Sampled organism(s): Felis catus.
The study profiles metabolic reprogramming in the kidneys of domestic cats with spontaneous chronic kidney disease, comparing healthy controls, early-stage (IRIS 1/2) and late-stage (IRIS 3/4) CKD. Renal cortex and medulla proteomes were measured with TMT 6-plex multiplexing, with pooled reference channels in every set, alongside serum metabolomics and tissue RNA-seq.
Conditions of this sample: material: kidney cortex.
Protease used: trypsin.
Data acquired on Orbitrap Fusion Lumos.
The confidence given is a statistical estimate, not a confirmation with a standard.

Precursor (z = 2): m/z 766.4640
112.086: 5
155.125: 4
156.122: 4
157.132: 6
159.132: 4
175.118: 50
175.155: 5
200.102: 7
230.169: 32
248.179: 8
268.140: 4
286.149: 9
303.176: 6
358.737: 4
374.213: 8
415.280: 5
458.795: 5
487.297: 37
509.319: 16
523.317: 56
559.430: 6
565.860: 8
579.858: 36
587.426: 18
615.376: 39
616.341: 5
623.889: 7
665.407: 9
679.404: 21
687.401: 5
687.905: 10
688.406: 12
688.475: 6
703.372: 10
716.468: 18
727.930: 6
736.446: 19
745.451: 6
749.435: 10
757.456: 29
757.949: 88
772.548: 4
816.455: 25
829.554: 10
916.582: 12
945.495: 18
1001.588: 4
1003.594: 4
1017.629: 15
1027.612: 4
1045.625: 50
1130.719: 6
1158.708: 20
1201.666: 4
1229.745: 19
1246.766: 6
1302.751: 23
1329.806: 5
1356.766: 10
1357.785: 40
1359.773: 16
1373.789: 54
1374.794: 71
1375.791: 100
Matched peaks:
| m/z | ion |
|---|---|
| 175.12 | y1 +R |
| 303.18 | y2 +Q |
| 374.21 | y3 +A |
| 487.30 | y4 +I |
| 616.34 | y5 +E |
| 703.37 | y6 +S |
| 816.46 | y7 +L |
| 945.50 | y8 +E |
| 587.43 | b1 +(+229.16)-K(+229.16) |
| 716.47 | b2 +E |
| 829.55 | b3 +L |
| 916.58 | b4 +S |
| 458.80 | b4²⁺ |
| 1045.63 | b5 +E |
| 523.32 | b5²⁺ |
| 1158.71 | b6 +I |
| 579.86 | b6²⁺ |
| 1229.75 | b7 +A |
| 615.38 | b7²⁺ |
| 679.40 | b8²⁺ +Q |
| 286.15 | y2-NH3 |
| 1027.61 | b5-H2O |
| 559.43 | a1 |
| 688.48 | a2 |
| 1017.63 | a5 |
| 1130.72 | a6 |
| 757.46 | precursor-H2O²⁺ |
| 757.95 | precursor-NH3²⁺ |
| 200.10 | int(AQ) |
| 112.09 | imm(R-NH3) |
| 230.17 | tag ion |
Leading candidate: (+229.16)-K(+229.16)ELSEIAQR
Assignment confidence: near certain, 99%
Other contenders: -
Calculated mass: 1530.9135 Da
Intensity explained: 58%
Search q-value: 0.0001
Neutral mass: 1530.913 Da
Order not fixed by the main ion series: none